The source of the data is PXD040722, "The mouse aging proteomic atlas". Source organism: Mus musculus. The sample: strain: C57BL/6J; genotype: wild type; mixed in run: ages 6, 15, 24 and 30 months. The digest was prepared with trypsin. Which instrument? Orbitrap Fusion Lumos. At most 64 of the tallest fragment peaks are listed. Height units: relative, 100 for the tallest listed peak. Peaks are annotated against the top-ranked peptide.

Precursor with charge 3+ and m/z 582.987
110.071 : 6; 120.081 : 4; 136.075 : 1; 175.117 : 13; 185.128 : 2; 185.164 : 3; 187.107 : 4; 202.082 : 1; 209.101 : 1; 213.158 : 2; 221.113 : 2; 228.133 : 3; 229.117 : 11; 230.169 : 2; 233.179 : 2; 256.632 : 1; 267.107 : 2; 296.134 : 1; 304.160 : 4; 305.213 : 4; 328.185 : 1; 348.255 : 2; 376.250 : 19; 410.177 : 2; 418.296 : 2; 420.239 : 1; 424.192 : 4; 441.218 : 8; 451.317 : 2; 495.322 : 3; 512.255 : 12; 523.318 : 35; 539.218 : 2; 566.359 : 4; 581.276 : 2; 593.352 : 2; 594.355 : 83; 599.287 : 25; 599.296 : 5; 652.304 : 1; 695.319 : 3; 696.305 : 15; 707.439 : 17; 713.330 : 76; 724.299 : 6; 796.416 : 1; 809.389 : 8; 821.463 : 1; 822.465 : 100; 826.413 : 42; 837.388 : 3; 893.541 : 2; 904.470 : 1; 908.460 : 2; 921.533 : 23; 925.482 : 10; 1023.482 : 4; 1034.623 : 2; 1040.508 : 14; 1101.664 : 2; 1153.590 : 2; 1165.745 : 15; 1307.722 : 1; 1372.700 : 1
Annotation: 110.071 is H immonium, 120.081 is F immonium, 175.117 is y1, 185.128 is internal AL, 185.164 is internal VI-CO, 202.082 is internal NS, 209.101 is internal AH, 213.158 is internal VI, 221.113 is y3 2+, 228.133 is internal IN, 229.117 is internal LD, 256.632 is y4 2+, 267.107 is internal HE, 296.134 is internal SAH, 304.160 is y2, 305.213 is tag ion, 328.185 is internal LDV, 348.255 is a1, 376.250 is b1, 410.177 is internal NSAH, 424.192 is y3-NH3, 441.218 is y3, 495.322 is a2, 512.255 is y4, 523.318 is b2, 566.359 is a3, 581.276 is y5-H2O, 594.355 is b3, 599.287 is y5, 695.319 is y6-H2O, 696.305 is y6-NH3, 707.439 is b4, 713.330 is y6, 809.389 is y7-NH3, 822.465 is b5, 826.413 is y7, 893.541 is a6, 908.460 is y8-NH3, 921.533 is b6, 925.482 is y8, 1023.482 is y9-NH3, 1034.623 is b7, 1040.508 is y9, 1153.590 is y10
Suggested sequence: [TMTpro]-AFALDVINSAHER
Estimated confidence: 0.99
Other contenders: none found
Elemental formula: C71[13C]7H124N20[15N]2O23
Theoretical neutral mass: 1745.9385 Da
Intensity explained: 91%
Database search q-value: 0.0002
Protein: Inorganic pyrophosphatase 2, mitochondrial (Ppa2, Q91VM9)
Residues: 257-269
Observed mass: 1745.939 Da
Stretches of unproven order: none